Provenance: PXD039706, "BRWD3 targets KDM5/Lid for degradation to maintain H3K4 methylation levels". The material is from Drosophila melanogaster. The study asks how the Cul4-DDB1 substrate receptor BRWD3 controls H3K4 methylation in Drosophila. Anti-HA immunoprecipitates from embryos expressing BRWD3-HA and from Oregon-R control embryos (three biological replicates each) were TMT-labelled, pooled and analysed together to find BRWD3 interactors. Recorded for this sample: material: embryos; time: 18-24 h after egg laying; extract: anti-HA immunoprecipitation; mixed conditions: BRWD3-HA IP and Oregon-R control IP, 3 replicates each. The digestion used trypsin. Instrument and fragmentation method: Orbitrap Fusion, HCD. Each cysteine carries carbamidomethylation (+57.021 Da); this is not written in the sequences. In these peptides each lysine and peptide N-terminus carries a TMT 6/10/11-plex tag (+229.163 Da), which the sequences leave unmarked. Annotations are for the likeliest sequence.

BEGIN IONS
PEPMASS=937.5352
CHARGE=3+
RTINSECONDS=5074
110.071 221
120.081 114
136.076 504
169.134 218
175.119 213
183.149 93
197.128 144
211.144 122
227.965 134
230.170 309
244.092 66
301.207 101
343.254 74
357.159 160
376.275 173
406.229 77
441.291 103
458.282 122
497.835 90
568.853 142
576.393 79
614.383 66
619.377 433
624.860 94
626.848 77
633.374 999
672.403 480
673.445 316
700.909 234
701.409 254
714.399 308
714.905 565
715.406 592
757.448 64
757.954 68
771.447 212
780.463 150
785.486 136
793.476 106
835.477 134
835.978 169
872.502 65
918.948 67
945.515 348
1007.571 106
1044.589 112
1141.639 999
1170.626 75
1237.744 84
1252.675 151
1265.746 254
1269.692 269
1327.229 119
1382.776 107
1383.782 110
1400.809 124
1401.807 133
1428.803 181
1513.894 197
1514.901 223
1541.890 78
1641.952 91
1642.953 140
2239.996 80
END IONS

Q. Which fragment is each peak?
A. {"175.119": "y1", "672.403": "y6", "785.486": "y7", "945.515": "y8", "1044.589": "y9", "1141.639": "y10", "1269.692": "y11", "1382.776": "y12", "343.254": "b1", "458.282": "b2", "614.383": "b3", "568.853": "b8^2", "1265.746": "b9", "633.374": "b9^2", "1428.803": "b10", "714.905": "b10^2", "1541.890": "b11", "771.447": "b11^2", "835.477": "b12^2", "1252.675": "y11-NH3", "793.476": "b5-NH3", "624.860": "b9-NH3^2", "1237.744": "a9", "1400.809": "a10", "1513.894": "a11", "169.134": "internal PV-CO", "183.149": "internal LP-CO", "197.128": "internal PV", "211.144": "internal LP", "244.092": "internal NE", "357.159": "internal PVC", "136.076": "imm(Y)", "230.170": "whole tag", "715.406": "b10^2 M+1", "835.978": "b12^2 M+1", "1383.782": "y12 M+1", "1401.807": "a10 M+1", "1514.901": "a11 M+1"}

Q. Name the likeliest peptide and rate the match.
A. LDRPVVLNEYIQPVCLPLVSTR
ID confidence: 0.99